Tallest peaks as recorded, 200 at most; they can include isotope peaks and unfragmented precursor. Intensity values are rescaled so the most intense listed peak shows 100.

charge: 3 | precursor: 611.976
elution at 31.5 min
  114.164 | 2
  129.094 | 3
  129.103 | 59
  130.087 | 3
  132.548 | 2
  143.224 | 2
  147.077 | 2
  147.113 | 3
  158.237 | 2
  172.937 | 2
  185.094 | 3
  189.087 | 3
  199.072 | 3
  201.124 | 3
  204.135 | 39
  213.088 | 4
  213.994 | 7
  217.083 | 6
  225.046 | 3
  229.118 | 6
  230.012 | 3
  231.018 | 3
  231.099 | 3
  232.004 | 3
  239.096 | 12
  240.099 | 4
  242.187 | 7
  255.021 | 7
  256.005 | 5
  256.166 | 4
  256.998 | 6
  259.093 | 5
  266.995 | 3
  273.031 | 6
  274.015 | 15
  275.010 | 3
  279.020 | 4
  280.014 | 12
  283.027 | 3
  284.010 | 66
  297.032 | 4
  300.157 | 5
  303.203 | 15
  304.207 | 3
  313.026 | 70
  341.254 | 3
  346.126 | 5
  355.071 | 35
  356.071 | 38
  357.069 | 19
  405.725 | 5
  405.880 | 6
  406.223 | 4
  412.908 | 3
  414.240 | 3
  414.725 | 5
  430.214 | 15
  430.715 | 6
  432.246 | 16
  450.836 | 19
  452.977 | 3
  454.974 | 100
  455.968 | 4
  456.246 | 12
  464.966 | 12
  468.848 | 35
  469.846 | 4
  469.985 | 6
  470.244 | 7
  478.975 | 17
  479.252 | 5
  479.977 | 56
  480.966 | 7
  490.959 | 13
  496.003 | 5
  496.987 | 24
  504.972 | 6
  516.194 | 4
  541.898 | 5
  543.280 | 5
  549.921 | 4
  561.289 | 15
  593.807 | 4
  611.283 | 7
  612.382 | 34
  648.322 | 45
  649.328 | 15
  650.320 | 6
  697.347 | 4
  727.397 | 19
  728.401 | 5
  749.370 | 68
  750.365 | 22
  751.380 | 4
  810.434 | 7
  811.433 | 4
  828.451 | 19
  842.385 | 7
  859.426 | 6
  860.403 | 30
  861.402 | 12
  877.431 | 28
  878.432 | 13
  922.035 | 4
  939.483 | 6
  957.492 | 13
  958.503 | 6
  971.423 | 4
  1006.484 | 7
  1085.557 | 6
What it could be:
* IKVEAADTEQTSEEVGK (confidence 0.99)
Calculated mass: 1832.9004 Da; Share of listed intensity explained: 40%; Bonds covered: 12 of 16; From protein: Protein Mdm4 (MDM4, O15151); Protein positions: 253-269; Species: Homo sapiens; Order not shown by the fragments: I1-K2, E4-D7
Peak assignments: y1-H2O 129.103, y1-NH3 130.087, y1 147.113, y2 204.135, b2 242.187, int VEA 300.157, y3 303.203, y3 M+1 304.207, b3 341.254, int DTE 346.126, b8-H2O^2 405.725, b8-H2O^2 M+1 406.223, y4-H2O 414.240, b8^2 414.725, y8-H2O^2 430.214, y8-H2O^2 M+1 430.715, y4 432.246, b9-H2O^2 470.244, b9^2 479.252, b10^2 543.280, y5 561.289, b11^2 593.807, y6 648.322, y6 M+1 649.328, b7 727.397, b7 M+1 728.401, y7 749.370, b8-H2O 810.434, b8-H2O M+1 811.433, b8 828.451, y8-H2O 859.426, y8-NH3 860.403, y8-NH3 M+1 861.402, y8 877.431, y8 M+1 878.432, b9-H2O 939.483, b9 957.492, b9 M+1 958.503, y9 1006.484, b10 1085.557

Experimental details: The specimen is from Homo sapiens. Fragmentation type: HCD.